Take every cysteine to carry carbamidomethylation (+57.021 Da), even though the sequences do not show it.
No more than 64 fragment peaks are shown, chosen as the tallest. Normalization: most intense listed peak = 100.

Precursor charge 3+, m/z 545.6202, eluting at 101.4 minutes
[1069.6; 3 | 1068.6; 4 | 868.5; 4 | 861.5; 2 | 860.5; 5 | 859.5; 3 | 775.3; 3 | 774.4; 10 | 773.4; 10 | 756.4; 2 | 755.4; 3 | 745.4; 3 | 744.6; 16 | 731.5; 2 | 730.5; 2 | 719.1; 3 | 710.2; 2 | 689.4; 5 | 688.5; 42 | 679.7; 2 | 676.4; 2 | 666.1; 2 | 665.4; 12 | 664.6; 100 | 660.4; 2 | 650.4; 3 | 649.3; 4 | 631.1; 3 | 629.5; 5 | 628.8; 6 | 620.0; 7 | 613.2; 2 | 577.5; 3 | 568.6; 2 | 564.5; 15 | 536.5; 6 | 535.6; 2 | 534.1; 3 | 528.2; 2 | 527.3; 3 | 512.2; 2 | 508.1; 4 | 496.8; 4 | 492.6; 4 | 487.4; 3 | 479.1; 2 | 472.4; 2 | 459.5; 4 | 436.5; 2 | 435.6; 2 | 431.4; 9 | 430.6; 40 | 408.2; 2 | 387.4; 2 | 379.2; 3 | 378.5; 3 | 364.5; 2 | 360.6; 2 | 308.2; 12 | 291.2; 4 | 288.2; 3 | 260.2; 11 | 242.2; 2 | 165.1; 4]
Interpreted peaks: y2 +LK at 260.2 | y6 at 731.5 | y8^2 +SV at 459.5 | y12^2 at 664.6 | y13^2 +C at 744.6 | b2 +FC at 308.2 | b3 +A at 379.2 | b4 +E at 508.1 | b11^2 at 631.1 | b12^2 +D at 688.5 | y10^2 or b10-H2O^2 at 564.5
Assignment: FCAEPLSVIKDDLK
Est. probability: 0.99
Modifications: only the fixed ones; Formula: C73H119N17O23S; Cleavages seen: 8 of 13; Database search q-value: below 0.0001; Observed mass: 1633.839 Da

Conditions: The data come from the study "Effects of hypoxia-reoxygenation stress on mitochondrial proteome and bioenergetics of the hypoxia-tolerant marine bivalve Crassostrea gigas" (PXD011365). The sample was sourced from Magallana gigas. Sample conditions: material: gill mitochondria; extract: phosphoprotein-enriched mitochondrial proteins. Peptides were produced with trypsin as the protease. Fragmented by CID. Fragment m/z values are accurate only to about 0.5.